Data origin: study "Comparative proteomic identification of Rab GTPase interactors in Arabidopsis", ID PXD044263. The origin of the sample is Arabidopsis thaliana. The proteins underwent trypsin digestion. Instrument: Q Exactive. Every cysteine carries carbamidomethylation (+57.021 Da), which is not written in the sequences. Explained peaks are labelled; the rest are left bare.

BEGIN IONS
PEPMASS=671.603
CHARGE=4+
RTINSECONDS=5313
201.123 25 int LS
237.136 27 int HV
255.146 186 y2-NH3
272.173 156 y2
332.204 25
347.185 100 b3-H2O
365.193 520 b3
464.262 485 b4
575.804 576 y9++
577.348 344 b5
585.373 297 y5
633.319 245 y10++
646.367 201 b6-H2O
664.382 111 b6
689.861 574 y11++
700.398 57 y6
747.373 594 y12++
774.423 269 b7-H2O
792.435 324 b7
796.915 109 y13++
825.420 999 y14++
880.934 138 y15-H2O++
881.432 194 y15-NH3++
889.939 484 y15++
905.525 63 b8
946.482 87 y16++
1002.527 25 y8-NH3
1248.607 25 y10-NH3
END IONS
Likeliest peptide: NLHVLSQLEGVDLDMYRDTVLPR (prob. 99%)
Explained intensity: 100% | Bond coverage: 15 of 22 | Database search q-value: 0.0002 | Precursor neutral mass: 2682.383 Da | Order not shown by the fragments: N1-H3, M15-R17, T19-L21, P22-R23